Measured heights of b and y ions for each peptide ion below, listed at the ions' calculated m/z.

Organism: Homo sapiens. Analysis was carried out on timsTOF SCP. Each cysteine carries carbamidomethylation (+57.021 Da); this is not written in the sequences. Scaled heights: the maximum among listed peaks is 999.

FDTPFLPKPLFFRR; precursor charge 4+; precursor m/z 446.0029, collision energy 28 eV
[369.72,396] y(5)^2,
[418.25,999] y(6)^2,
[478.29,265] y(3),
[530.82,353] y(8)^2,
[587.37,511] y(9)^2,
[625.36,284] y(4),
[660.90,434] y(10)^2,
[709.43,215] y(11)^2,
[835.49,307] y(6),
[1060.64,184] y(8)

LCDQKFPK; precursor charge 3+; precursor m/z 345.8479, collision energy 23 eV
[244.17,465] y(2),
[389.15,622] b(3),
[391.23,417] y(3),
[461.73,917] y(7)^2,
[517.21,452] b(4),
[519.33,999] y(4),
[647.39,588] y(5),
[762.41,746] y(6)

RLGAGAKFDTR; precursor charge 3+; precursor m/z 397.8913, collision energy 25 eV
[276.17,999] y(2),
[333.68,530] y(5)^2,
[391.19,894] y(3),
[397.71,537] y(7)^2,
[398.25,623] b(4),
[455.27,938] b(5),
[458.75,604] b(9)^2,
[461.74,475] y(9)^2,
[509.28,444] b(10)^2,
[518.28,351] y(10)^2,
[526.31,950] b(6),
[538.26,857] y(4),
[654.40,629] b(7),
[666.36,444] y(5),
[737.39,426] y(6),
[794.42,419] y(7)